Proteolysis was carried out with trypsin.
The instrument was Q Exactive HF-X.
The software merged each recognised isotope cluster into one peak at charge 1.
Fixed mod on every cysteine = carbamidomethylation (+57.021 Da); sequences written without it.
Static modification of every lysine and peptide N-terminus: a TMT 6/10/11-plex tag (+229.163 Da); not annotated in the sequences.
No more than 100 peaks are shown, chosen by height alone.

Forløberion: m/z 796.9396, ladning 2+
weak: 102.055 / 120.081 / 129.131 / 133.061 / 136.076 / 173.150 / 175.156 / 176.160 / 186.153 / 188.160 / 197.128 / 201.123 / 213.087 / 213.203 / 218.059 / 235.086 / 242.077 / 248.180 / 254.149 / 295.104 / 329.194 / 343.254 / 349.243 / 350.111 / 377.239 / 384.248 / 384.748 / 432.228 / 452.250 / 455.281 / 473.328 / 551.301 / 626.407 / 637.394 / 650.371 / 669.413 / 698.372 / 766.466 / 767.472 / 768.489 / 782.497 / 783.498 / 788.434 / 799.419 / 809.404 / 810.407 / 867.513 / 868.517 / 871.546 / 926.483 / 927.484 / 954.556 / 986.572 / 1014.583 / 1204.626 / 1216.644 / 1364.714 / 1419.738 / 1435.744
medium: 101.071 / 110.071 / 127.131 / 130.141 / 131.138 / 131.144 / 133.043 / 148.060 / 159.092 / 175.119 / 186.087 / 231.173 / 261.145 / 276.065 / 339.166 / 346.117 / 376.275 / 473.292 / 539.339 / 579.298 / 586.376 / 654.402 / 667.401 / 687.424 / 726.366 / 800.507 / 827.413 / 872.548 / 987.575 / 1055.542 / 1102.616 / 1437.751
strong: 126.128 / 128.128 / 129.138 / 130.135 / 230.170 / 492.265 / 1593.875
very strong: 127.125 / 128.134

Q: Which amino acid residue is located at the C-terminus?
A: K, lysine.

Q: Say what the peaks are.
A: 376.275 -> y1 | 539.339 -> y2 | 667.401 -> y3 | 766.466 -> y4 | 867.513 -> y5 | 1014.583 -> y6 | 1216.644 -> y8 | 377.239 -> b1 | 492.265 -> b2 | 579.298 -> b3 | 726.366 -> b4 | 827.413 -> b5 | 926.483 -> b6 | 650.371 -> y3-NH3 | 809.404 -> b5-H2O | 349.243 -> a1 | 698.372 -> a4 | 799.419 -> a5 | 788.434 -> precursor-NH3++ | 101.071 -> immonium Q | 120.081 -> immonium F | 136.076 -> immonium Y | 230.170 -> tag ion | 126.128 -> reporter ion | 127.125 -> reporter ion | 127.131 -> reporter ion | 128.128 -> reporter ion | 128.134 -> reporter ion | 129.131 -> reporter ion | 129.138 -> reporter ion | 130.135 -> reporter ion | 130.141 -> reporter ion | 131.138 -> reporter ion | 131.144 -> reporter ion | 231.173 -> tag ion M+1

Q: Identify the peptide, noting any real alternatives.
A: FDSFTVQYK, confident, 99%

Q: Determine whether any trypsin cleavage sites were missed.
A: None were missed.